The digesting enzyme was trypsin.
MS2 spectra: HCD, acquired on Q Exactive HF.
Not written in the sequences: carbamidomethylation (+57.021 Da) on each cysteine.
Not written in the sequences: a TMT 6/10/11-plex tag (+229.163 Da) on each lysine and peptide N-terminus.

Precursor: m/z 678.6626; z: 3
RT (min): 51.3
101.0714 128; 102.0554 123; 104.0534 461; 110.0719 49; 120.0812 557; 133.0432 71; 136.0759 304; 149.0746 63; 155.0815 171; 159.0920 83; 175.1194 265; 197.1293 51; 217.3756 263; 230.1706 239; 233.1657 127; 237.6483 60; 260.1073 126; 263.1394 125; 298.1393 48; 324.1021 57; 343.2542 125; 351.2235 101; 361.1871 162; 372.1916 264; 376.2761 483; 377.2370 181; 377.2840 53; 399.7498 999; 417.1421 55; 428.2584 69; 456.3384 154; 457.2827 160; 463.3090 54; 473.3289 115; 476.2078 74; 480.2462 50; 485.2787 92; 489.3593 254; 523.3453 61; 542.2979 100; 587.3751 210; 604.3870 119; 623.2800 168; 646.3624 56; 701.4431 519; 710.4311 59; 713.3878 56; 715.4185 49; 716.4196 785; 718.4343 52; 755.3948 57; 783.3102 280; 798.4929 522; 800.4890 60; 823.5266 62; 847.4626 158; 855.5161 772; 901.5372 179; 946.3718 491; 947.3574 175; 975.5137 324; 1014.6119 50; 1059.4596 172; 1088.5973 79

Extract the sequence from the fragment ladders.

Precursor m/z 678.6626, charge 3+, neutral mass 2032.966 Da.

y series from the C-terminal end, starting value H2O + H+ (19.018):
y1 175.1194: +156.1016 = R
y? 361.1871: +186.0677 = a gap (could be W, or A + D, or E + G, in either order)
y? 476.2078: +115.0207 = D
y? 623.2800: +147.0722 = F
y? 783.3102: +160.0302 = C(+57.02)
y? 946.3718: +163.0616 = Y
y? 1059.4596: +113.0878 = L/I
Beyond the last y ion, up to the whole peptide (MH+): 974.51 = a stretch of undetermined residues

b series from the N-terminal end, starting value H+ (1.007):
b1 377.2370: +376.2297 = F with the terminal +229.16
b3 587.3751: +210.1381 = a gap (could be L/I + P, in either order)
b4 716.4196: +129.0445 = E
b5 847.4626: +131.0430 = M
b6 975.5137: +128.0511 = Q
b7 1088.5973: +113.0836 = L/I

Result: F[210.1381 Da]EMQLYCFD[186.0677 Da]R, incomplete where a mass is shown. L is written for L/I.

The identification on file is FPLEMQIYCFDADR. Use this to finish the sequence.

PL weighs 210.137, for the gap of 210.1381.
AD weighs 186.064, for the gap of 186.0677.
Peptide mass: 2032.959 Da (calculated).

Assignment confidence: near certain
Fragment annotation:
175.1194,y1
361.1871,y3
476.2078,y4
623.2800,y5
783.3102,y6
946.3718,y7
1059.4596,y8
377.2370,b1
587.3751,b3
716.4196,b4
847.4626,b5
975.5137,b6
1088.5973,b7
101.0714,Imm-Q
102.0554,Imm-E
104.0534,Imm-M
120.0812,Imm-F
133.0432,Imm-C(cam)
136.0759,Imm-Y
230.1706,tag ion